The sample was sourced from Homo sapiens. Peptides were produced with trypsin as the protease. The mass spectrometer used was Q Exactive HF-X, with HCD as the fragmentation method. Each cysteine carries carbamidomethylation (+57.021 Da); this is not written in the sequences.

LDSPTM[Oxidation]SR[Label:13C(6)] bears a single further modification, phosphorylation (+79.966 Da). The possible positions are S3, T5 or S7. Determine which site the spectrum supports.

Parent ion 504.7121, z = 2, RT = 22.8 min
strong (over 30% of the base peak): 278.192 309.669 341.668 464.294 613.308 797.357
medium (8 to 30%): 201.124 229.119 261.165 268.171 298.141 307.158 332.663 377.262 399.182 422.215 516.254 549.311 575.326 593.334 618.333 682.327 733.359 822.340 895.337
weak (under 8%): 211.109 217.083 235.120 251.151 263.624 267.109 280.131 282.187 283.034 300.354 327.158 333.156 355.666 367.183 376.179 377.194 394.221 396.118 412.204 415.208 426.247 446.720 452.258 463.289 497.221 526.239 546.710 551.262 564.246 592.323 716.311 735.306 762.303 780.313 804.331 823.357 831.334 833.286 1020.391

Checked against y(5)^2+ at 307.158, y(4) at 516.254 and y(5) at 613.308: S3 fits, no fit for T5. Ion(s) y(5)^2+ at 307.158, y(4) at 516.254 and y(5) at 613.308: match for S3, no match for S7. With the modification at S3, the peptide reads LDS[Phospho]PTM[Oxidation]SR[Label:13C(6)].

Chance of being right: 99%
Fragment matches:
ion	m/z
y(2)	268.171
y(3)	415.208
y(4)	516.254
y(5)	613.308
y(5)^2+	307.158
y(6)	780.313
y(7)	895.337
b(2)	229.119
b(3)	396.118
y(4)-CH4SO	452.258
y(5)-CH4SO	549.311
y(6)-H3PO4	682.327
y(6)-CH4SO	716.311
y(6)-H2O	762.303
y(6)-H3PO4^2+	341.668
y(7)-H3PO4	797.357
y(7)-CH4SO	831.334
y(7)-H3PO4^2+	399.182
b(2)-H2O	211.109
b(3)-H3PO4	298.141
a(2)	201.124
int. DS[Phospho]	283.034